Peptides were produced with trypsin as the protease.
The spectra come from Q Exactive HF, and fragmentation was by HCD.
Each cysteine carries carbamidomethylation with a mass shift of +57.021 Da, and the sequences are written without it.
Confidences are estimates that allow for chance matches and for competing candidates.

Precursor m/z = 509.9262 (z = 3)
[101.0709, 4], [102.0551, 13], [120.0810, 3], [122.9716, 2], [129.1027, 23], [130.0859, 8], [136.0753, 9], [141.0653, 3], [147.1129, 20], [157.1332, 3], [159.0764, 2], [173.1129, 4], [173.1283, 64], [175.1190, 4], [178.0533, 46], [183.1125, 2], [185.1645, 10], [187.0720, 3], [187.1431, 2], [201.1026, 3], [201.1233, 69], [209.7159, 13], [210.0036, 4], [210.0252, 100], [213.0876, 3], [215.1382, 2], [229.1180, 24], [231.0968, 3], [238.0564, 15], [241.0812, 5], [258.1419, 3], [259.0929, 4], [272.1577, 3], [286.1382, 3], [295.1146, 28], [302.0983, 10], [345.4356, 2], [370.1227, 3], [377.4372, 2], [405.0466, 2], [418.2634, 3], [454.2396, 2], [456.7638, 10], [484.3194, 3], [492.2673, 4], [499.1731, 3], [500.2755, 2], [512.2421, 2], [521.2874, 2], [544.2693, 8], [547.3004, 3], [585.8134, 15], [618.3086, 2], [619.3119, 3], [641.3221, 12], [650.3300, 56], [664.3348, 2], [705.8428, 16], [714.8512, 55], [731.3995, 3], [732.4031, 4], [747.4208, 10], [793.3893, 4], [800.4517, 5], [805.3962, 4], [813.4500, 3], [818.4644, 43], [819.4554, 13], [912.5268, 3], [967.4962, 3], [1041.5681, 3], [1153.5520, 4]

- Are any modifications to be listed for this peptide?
  Nope.

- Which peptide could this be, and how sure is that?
  VEEEEVRLPNGEK (very strong)

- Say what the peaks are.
  147.1129	y1
544.2693	y5
813.4500	y7
912.5268	y8
456.7638	y8 2+
1041.5681	y9
521.2874	y9 2+
585.8134	y10 2+
650.3300	y11 2+
714.8512	y12 2+
229.1180	b2
129.1027	y1-H2O
130.0859	y1-NH3
258.1419	y2-H2O
641.3221	y11-H2O 2+
705.8428	y12-H2O 2+
201.1233	a2
102.0551	imm. E

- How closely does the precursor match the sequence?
  From the calculated m/z, 509.9265, an error of -0.6 ppm follows.

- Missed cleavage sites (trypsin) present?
  No cut occurred after R7, so the count is 1.

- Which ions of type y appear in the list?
  y1, y5, y7, y8, y9, y10, y11 and y12.